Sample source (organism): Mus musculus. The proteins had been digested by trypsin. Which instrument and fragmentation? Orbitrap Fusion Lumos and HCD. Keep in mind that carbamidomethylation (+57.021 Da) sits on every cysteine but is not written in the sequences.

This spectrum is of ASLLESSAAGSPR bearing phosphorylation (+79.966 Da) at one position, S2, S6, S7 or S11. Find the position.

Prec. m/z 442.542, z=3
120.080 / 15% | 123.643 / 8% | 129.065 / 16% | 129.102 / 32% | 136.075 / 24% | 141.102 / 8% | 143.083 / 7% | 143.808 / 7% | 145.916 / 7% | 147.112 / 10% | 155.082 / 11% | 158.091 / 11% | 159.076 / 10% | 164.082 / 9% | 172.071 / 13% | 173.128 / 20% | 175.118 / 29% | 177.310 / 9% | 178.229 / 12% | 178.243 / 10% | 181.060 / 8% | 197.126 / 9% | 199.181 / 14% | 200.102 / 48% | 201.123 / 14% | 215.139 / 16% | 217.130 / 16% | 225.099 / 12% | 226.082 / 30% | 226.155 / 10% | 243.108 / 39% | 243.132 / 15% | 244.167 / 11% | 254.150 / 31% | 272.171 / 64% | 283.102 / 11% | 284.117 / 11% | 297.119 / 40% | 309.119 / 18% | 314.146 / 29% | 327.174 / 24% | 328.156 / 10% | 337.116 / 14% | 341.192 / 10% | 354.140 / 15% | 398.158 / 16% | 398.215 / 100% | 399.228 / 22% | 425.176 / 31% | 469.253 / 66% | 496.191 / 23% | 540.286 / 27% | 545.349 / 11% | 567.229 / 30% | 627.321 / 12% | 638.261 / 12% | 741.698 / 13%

Compatible with y4 at 496.191, y5 at 567.229 and y6 at 638.261: S11. Not compatible: S7. Ion(s) y4 at 496.191, y5 at 567.229 and y6 at 638.261: match for S11, no match for S6. The site that agrees with y4 at 496.191, y5 at 567.229 and y6 at 638.261 is S11 and not S2. It sits on S11: ASLLESSAAGS[Phospho]PR.

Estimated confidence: 99%
Peaks accounted for: 398.215 (y4-H3PO4), 469.253 (y5-H3PO4), 272.171 (y2), 200.102 (int. AAG), 254.150 (b3-H2O), 567.229 (y5), 175.118 (y1), 540.286 (y6-H3PO4), 496.191 (y4), 173.128 (int. SL-CO), 215.139 (int. LE-CO), 398.158 (y8-NH3++), 129.065 (int. AG), 243.132 (int. LE), 201.123 (int. SL), 638.261 (y6), 627.321 (y7-H3PO4), 284.117 (y5++), 158.091 (y1-NH3), 244.167 (a3), 159.076 (b2), 341.192 (y3-H3PO4), 143.083 (int. AA)